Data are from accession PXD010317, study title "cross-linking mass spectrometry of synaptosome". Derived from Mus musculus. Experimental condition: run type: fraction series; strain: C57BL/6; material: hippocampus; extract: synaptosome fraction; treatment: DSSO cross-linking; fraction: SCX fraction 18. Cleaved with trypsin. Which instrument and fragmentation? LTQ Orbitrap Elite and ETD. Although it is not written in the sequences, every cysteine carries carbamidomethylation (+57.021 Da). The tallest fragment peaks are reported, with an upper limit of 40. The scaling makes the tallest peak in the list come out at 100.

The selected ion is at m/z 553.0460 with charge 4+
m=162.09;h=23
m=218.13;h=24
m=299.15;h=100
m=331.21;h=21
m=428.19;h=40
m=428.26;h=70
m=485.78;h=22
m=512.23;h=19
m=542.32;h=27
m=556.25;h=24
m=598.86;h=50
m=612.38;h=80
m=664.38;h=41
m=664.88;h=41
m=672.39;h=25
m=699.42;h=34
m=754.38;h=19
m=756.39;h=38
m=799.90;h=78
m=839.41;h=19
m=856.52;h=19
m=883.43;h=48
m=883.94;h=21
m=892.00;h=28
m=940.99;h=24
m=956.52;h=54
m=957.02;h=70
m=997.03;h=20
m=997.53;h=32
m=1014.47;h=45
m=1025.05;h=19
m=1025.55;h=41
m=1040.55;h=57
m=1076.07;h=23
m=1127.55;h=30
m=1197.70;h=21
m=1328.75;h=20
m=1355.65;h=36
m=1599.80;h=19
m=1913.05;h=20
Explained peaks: z2 (218.13) | z3 (331.21) | z6 (612.38) | z7 (699.42) | z8(2+) (428.26) | z9(2+) (485.78) | z10(2+) (542.32) | z11(2+) (598.86) | z12(2+) (664.38) | z16(2+) (892.00) | z17(2+) (956.52) | z18(2+) (1025.05) | c2 (162.09) | c3 (299.15) | c4 (428.19) | c5 (556.25) | c7 (754.38) | c8 (883.43) | c9 (1014.47) | c10 (1127.55) | c12 (1355.65) | c13(2+) (756.39) | c14(2+) (799.90) | c16(2+) (883.94) | c18(2+) (997.03) | c19(2+) (1040.55) | z8+1 (856.52) | z12+1 (1328.75) | z12(2+) 13C (664.88) | z17(2+) 13C (957.02) | c18(2+) 13C (997.53) | z18(2+) 13C (1025.55)
Candidate: SGHEQVVEMLLDRSAPILSK (confidence 99%)
Calculated monoisotopic mass: 2208.1573 Da
Precursor error: -1.1 ppm
Bonds covered: 16 of 19
Order not shown by the fragments: S1-G2, A15-P16